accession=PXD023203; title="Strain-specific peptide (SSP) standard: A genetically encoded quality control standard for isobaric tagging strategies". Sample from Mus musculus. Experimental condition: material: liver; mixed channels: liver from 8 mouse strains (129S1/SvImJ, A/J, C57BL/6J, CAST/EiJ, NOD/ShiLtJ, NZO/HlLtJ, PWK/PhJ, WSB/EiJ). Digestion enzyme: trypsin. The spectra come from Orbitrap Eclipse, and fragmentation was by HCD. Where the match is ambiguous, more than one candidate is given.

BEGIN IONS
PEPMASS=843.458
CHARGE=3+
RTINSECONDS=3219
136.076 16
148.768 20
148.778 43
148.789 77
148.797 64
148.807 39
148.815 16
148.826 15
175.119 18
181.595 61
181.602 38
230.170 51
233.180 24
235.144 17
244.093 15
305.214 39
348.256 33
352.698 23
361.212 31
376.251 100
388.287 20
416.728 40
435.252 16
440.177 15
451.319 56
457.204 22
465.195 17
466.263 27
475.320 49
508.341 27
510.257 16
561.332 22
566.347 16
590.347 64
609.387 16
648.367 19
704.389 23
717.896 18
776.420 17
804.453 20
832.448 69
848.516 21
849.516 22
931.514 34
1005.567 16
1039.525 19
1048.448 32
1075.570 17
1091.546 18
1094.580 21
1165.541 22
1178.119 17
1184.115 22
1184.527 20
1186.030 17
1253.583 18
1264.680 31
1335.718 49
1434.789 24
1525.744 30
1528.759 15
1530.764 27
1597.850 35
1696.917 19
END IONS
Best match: (+304.21)-AVDNQVYVATASPARDDK(+304.21) 99%
Modifications: a TMTpro tag on the N-terminus and a TMTpro tag on K18
Formula: C97[13C]14H180N26[15N]4O36
Monoisotopic mass: 2527.3528 Da
Intensity explained: 42%
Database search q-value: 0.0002
Precursor neutral mass: 2527.352 Da
What each peak is:
136.08,imm Y
305.21,intact tag
348.26,a1
376.25,b1
451.32,y1
457.20,int VDNQ
475.32,b2
566.35,y2
590.35,b3
704.39,b4
717.90,y11^2
804.45,a5
832.45,b5
931.51,b6
1005.57,y6
1039.53,b17^2
1075.57,y7-NH3
1094.58,b7
1264.68,b9
1335.72,y10
1434.79,y11
1597.85,y12
1696.92,y13